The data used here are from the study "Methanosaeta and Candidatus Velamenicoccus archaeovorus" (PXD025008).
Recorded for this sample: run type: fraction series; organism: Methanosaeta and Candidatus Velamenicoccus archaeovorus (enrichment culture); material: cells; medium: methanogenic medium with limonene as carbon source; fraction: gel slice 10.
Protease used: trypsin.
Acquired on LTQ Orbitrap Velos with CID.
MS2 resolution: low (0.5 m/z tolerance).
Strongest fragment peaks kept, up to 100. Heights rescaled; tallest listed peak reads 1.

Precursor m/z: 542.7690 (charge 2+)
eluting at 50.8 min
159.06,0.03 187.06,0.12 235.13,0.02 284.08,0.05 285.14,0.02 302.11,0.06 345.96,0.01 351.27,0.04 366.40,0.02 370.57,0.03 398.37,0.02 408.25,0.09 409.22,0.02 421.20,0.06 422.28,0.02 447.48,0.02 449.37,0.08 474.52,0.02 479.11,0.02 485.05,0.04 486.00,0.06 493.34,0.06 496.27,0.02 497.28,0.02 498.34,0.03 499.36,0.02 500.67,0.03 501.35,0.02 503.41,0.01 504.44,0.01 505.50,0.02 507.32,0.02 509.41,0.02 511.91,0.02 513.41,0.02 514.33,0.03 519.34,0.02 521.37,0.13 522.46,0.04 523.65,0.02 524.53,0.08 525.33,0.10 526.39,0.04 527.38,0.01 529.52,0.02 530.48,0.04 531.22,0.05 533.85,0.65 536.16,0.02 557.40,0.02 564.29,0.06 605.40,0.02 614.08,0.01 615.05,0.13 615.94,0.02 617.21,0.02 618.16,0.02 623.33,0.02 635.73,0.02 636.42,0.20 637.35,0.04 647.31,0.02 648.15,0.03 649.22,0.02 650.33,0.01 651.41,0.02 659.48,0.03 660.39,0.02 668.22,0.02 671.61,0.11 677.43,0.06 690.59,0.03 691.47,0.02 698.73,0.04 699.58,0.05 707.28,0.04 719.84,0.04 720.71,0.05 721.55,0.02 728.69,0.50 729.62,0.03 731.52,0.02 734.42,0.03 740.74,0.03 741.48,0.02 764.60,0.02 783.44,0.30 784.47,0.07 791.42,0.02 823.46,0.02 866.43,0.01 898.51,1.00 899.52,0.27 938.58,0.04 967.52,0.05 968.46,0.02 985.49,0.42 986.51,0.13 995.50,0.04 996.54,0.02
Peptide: VSDFDLGGFK
Match confidence: almost certain
PTMs: none
Elemental formula: C50H73N11O16
Bond coverage: 8 of 9
Order not shown by the fragments: G8-F9
Identified fragments: b2 (187.06), b3 (302.11), y3 (351.27), y4 (408.25), y4 isotope (409.22), a4 (421.20), b4 (449.37), y5 (521.37), y5 isotope (522.46), precursor-H2O++ (533.85), b5 (564.29), y6 (636.42), y6 isotope (637.35), b6 (677.43), b7 (734.42), y7 (783.44), y7 isotope (784.47), y8 (898.51), y8 isotope (899.52), b9 (938.58), y9-H2O (967.52), y9 (985.49), y9 isotope (986.51)